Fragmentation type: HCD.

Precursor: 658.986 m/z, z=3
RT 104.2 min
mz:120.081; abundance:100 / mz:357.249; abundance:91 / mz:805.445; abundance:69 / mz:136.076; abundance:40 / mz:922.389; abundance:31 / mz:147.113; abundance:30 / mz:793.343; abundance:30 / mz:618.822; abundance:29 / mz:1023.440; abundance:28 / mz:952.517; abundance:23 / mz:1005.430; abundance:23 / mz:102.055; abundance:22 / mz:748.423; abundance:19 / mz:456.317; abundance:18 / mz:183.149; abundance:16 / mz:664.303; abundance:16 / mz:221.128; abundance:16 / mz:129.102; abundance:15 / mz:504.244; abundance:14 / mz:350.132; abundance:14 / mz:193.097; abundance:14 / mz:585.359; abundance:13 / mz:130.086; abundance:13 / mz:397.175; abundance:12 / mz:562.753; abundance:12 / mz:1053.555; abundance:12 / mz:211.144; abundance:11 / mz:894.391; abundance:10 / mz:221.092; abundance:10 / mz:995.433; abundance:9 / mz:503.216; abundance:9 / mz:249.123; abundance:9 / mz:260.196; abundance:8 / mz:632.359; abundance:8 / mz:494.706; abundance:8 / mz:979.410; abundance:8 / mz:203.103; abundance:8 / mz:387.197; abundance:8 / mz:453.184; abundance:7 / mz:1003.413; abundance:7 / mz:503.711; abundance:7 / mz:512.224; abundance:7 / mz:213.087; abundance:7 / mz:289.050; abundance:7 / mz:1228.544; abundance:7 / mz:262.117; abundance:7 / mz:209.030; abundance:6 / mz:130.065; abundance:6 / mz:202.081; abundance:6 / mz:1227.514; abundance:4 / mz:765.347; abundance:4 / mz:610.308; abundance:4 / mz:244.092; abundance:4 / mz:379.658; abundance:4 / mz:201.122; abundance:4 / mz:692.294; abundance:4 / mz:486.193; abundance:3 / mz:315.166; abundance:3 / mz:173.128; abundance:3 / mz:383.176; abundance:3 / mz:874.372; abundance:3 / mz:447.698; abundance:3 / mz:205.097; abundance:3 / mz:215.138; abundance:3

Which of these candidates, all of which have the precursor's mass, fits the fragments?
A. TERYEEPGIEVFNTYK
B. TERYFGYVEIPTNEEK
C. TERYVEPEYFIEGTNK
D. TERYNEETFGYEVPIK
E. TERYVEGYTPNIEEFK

Answer: D
b and y ion matches: 2 for A, 3 for B, 2 for C, 17 for D and 2 for E.

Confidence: 99%
Peaks accounted for: 102.06 is immonium E; 120.08 is immonium F; 129.10 is y1-H2O; 130.09 is y1-NH3; 136.08 is immonium Y; 147.11 is y1; 183.15 is int. PI-CO; 193.10 is int. GY-CO; 203.10 is a2; 205.10 is int. FG; 211.14 is int. PI; 213.09 is b2-H2O; 221.09 is int. GY; 221.13 is int. TF-CO; 244.09 is int. NE; 249.12 is int. TF; 260.20 is y2; 350.13 is int. GYE; 357.25 is y3; 387.20 is b3; 397.18 is b6++; 453.18 is b7-NH3++; 456.32 is y4; 503.22 is b8-H2O++; 503.71 is b8-NH3++; 512.22 is b8++; 585.36 is y5; 664.30 is b5; 748.42 is y6; 765.35 is a6; 793.34 is b6; 805.45 is y7; 894.39 is a7; 922.39 is b7; 952.52 is y8; 1005.43 is b8-H2O; 1023.44 is b8; 1053.56 is y9; 1227.51 is b10